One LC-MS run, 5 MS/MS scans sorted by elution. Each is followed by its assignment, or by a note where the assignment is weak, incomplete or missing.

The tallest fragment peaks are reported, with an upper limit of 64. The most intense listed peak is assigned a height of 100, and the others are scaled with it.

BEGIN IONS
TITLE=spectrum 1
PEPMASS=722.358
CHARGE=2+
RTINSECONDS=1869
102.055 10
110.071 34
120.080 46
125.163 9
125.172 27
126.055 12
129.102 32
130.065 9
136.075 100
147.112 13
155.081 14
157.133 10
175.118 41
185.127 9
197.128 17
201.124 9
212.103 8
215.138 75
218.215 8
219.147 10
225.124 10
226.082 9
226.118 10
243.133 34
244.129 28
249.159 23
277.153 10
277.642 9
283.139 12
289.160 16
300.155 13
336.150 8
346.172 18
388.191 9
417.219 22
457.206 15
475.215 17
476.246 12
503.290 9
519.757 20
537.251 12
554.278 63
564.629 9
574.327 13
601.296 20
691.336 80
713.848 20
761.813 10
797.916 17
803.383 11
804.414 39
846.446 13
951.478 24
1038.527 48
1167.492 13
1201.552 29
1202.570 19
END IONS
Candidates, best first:
1. ELYSFLHHQNR (99%)
Theoretical neutral mass: 1442.7055 Da
Fragment ions:
- 136.075: imm. Y
- 691.336: y5
- 215.138: a2
- 554.278: y4
- 1038.527: y8
- 120.080: imm. F
- 175.118: y1
- 804.414: y6
- 110.071: imm. H
- 243.133: b2
- 951.478: y7
- 249.159: LY-CO internal
- 417.219: y3
- 713.848: p-NH3²⁺
- 519.757: y8²⁺
- 601.296: y9²⁺
- 346.172: y5²⁺
- 475.215: b4-H2O
- 289.160: y2
- 537.251: y4-NH3
- 476.246: y7²⁺
- 102.055: a1
- 277.153: LY internal
- 225.124: b2-H2O
- 388.191: b3-H2O

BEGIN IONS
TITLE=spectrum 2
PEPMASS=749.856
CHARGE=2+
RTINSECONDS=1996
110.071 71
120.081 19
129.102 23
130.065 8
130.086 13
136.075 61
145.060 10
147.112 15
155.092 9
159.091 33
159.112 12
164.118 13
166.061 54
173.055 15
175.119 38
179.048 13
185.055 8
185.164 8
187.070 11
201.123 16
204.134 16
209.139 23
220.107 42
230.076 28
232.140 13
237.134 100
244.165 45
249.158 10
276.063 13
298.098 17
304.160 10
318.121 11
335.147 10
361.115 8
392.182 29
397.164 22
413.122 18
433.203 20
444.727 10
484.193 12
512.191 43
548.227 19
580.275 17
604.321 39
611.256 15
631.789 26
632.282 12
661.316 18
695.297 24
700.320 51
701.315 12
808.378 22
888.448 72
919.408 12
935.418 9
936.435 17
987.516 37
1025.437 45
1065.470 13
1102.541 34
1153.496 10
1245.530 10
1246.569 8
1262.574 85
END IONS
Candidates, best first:
1. VHC(cam)DVHFGLVC(cam)R (99%)
Theoretical neutral mass: 1497.6969 Da
Fragment ions:
- 237.134: b2
- 1262.574: y10
- 888.448: y7
- 110.071: imm. H
- 700.320: y11²⁺
- 512.191: b4
- 604.321: y5
- 175.119: y1
- 987.516: y8
- 1102.541: y9
- 631.789: y10²⁺
- 209.139: a2
- 397.164: b3
- 120.081: imm. F
- 413.122: HC(cam)D internal
- 298.098: HC(cam) internal
- 611.256: b5
- 276.063: C(cam)D internal
- 484.193: a4
- 318.121: y2-NH3
- 444.727: y7²⁺
- 335.147: y2

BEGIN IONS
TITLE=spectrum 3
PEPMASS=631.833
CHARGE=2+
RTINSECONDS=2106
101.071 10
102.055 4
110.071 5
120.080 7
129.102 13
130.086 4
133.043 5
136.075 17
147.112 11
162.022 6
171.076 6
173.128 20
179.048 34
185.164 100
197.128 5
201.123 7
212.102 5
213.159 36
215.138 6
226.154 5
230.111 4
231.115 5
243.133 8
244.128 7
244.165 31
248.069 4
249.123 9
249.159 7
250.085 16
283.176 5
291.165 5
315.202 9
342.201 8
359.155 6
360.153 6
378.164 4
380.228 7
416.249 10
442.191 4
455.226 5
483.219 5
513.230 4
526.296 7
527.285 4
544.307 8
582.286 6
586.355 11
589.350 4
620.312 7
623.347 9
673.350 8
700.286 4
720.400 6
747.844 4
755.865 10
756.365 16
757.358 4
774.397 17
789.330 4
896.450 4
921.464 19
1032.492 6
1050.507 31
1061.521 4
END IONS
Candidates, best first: none found

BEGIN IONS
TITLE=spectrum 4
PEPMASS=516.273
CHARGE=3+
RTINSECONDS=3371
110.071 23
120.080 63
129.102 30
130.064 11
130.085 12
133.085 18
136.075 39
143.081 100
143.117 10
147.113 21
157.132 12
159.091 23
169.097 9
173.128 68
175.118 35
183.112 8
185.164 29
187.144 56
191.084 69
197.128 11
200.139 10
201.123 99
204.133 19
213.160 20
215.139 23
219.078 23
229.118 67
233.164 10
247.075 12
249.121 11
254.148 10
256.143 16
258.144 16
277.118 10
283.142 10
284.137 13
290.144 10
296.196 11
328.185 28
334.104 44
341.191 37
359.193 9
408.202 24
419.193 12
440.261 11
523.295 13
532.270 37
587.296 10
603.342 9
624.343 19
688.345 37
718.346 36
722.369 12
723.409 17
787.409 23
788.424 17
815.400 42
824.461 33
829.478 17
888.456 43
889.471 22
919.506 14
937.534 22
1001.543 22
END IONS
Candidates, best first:
1. SMDIVLTVTM(ox)VHGK (99%)
Theoretical neutral mass: 1545.7895 Da
Fragment ions:
- 191.084: a2
- 334.104: b3
- 888.456: y8
- 688.345: y6
- 341.191: y3
- 824.461: y8-CH4SO
- 129.102: y1-H2O
- 328.185: DIV internal
- 110.071: imm. H
- 787.409: y7
- 219.078: b2
- 1001.543: y9
- 147.113: y1
- 204.133: y2
- 624.343: y6-CH4SO
- 723.409: y7-CH4SO
- 523.295: y5-CH4SO
- 130.085: y1-NH3
- 440.261: y4
- 587.296: y5

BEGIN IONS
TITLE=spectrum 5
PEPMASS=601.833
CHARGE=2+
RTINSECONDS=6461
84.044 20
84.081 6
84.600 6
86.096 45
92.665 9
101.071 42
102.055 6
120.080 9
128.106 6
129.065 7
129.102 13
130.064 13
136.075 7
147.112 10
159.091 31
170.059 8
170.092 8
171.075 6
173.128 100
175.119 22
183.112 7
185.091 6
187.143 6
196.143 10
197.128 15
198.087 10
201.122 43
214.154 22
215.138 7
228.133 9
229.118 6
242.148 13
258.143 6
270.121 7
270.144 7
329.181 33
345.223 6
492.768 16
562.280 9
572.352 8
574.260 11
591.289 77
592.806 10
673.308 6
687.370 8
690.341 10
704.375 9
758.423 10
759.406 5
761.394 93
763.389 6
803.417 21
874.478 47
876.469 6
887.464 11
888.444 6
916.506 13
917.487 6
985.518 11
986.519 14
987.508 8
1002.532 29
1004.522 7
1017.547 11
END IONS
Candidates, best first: unassigned

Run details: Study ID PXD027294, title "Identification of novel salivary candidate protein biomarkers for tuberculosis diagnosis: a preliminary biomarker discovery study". The origin of the sample is Homo sapiens. Saliva from people presenting with symptoms suggestive of tuberculosis was profiled by label-free shotgun proteomics to find candidate diagnostic protein biomarkers. Eleven confirmed TB cases were age-matched with eleven patients with other respiratory diseases, and pooled TB and non-TB samples were also run. Salivary proteins methanol/chloroform precipitated, FASP trypsin digestion, C18 desalting; nanoLC C18 (60 min 6-40% acetonitrile gradient) on Q Exactive Orbitrap, top-10 data-dependent acquisition, positive mode. Recorded for this sample: material: saliva. The proteins had been digested by trypsin. Acquired on Q Exactive with HCD.